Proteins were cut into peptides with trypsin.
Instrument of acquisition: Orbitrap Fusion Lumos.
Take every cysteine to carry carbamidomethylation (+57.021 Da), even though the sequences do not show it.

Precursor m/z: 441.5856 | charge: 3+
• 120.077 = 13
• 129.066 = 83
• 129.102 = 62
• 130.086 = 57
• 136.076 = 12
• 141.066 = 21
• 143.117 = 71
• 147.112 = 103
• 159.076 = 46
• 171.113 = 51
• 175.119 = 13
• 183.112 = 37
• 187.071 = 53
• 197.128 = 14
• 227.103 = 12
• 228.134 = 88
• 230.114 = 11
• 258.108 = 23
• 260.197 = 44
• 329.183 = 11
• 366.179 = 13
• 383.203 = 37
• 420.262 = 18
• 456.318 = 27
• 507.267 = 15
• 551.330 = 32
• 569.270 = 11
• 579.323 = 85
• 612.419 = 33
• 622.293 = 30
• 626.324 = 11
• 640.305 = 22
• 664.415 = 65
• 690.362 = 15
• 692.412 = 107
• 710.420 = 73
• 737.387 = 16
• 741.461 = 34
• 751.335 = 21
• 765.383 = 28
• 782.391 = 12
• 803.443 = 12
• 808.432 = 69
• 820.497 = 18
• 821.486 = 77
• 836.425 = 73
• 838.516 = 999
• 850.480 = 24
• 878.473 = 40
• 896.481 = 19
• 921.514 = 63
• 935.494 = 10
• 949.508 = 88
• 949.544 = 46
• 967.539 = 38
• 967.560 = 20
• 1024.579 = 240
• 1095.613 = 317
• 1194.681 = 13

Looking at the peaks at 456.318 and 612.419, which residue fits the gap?
The two peaks differ by 156.101; this matches arginine (R), residue mass 156.101.

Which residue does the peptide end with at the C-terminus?
Lysine, K.

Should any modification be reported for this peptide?
Negative.

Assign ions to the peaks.
147.112: y1, 260.197: y2, 456.318: y4, 612.419: y5, 741.461: y6, 838.516: y7, 967.560: y8, 1024.579: y9, 1095.613: y10, 1194.681: y11, 129.066: b2, 228.134: b3, 129.102: y1-H2O, 130.086: y1-NH3, 820.497: y7-H2O, 821.486: y7-NH3, 949.544: y8-H2O, 143.117: int. AV-CO, 159.076: int. GE-CO, 171.113: int. AV, 187.071: int. GE, 197.128: int. PV, 227.103: int. EP, 258.108: int. AGE, 383.203: int. PER, 579.323: int. PERPV, 692.412: int. PERPVL

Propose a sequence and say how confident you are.
GAVAGEPERPVLK, probability 99%

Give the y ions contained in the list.
y1, y2, y4, y5, y6, y7, y8, y9, y10 and y11.

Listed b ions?
b2 and b3.

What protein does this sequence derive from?
(S)-3-amino-2-methylpropionate transaminase (g.39442, A0A1B6FKA1, Cuerna arida), residues 32 to 44.